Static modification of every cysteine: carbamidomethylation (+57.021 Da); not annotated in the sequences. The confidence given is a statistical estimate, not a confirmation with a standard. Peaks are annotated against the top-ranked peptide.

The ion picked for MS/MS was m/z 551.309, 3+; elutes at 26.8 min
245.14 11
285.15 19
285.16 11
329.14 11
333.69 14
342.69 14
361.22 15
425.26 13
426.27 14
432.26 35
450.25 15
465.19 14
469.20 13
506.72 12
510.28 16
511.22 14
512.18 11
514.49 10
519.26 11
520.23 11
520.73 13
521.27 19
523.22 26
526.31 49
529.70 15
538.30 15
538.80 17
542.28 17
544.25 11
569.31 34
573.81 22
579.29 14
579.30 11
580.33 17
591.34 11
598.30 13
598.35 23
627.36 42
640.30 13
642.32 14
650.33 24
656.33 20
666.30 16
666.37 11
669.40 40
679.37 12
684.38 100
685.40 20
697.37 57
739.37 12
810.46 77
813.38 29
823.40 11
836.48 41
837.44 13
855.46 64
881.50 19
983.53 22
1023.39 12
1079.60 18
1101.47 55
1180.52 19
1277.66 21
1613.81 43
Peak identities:
mz,ion
425.26,y3
526.31,y4
627.36,y5
684.38,y6
342.69,y6++
983.53,y9
656.33,y12++
598.35,b5
669.40,b6
855.46,b8
666.37,y6-H2O
333.69,y6-H2O++
836.48,y8-H2O
697.37,y13-NH3++
837.44,b8-H2O
Ranked matches:
1. KLVEQAEGLGTTLHR	99%
Calculated mass: 1650.9053 Da | Backbone bonds with an ion: 8 of 14 | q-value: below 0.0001 | Protein match: PF03932 family protein CutC (cutC, B8GZC1) | Protein positions: 111-125
Probably mixed in: GGFNNTHGAAMAGHAIQHAVSR (4+), giving y3 361.22, y4 432.26, y5 569.31, y7 810.46, y8 881.50, y12 1277.66, y16 1613.81

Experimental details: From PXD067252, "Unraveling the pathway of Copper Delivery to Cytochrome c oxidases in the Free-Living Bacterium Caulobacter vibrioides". Taxon: Caulobacter vibrioides NA1000. Sample conditions: strain: NA1000; material: whole cells. Proteins were cut into peptides with trypsin. The peptides were measured on timsTOF Pro.